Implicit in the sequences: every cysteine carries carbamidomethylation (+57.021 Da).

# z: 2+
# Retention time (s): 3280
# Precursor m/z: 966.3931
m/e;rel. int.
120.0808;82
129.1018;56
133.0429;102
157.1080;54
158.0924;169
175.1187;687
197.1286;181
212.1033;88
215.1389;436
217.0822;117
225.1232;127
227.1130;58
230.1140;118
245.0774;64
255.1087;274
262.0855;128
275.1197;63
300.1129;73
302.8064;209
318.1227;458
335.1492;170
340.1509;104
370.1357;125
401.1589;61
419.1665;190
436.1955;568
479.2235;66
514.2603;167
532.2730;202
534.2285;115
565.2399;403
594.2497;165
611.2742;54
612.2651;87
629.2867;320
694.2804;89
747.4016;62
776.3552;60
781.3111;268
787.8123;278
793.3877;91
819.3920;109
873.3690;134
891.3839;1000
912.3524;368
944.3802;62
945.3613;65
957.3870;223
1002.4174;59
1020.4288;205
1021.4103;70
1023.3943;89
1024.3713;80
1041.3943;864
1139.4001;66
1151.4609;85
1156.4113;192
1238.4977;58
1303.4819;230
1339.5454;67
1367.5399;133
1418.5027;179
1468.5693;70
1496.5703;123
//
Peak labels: 175.1187 y1 +R, 335.1492 y2 +C, 436.1955 y3 +T, 565.2399 y4 +E, 694.2804 y5 +E, 781.3111 y6 +S, 912.3524 y7 +M, 1041.3943 y8 +E, 1156.4113 y9 +D, 1303.4819 y10 +F, 1418.5027 y11 +D, 787.8123 y12 2+ +R, 514.2603 b4, 629.2867 b5 +D, 776.3552 b6 +F, 891.3839 b7 +D, 1020.4288 b8 +E, 1151.4609 b9 +M, 1238.4977 b10 +S, 1367.5399 b11 +E, 1496.5703 b12 +E, 157.1080 y1-H2O, 158.0924 y1-NH3, 318.1227 y2-NH3, 419.1665 y3-NH3, 1023.3943 y8-H2O, 1024.3713 y8-NH3, 1139.4001 y9-NH3, 225.1232 b2-H2O, 340.1509 b3-H2O, 611.2742 b5-H2O, 612.2651 b5-NH3, 873.3690 b7-H2O, 1002.4174 b8-H2O, 215.1389 a2, 1339.5454 a11, 957.3870 parent-H2O 2+, 217.0822 int SE, 245.0774 int DE, 262.0855 int TC, 534.2285 int DRDF, 120.0808 immonium F, 133.0429 immonium C(cam)
Suggested sequence: ELDRDFDEMSEETCR, probability 99%
Theoretical neutral mass: 1930.7673 Da; Intensity explained: 81%; Protein: UPF0304 protein PMI1769 (PMI1769, B4EZD7); Position in protein: 47-61; Neutral mass: 1930.772 Da; Order not shown by the fragments: E1-D3

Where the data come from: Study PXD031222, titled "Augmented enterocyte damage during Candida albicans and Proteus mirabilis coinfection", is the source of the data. The study's record names Candida albicans and Proteus mirabilis HI4320. The sample was digested using trypsin. Recorded on Q Exactive HF.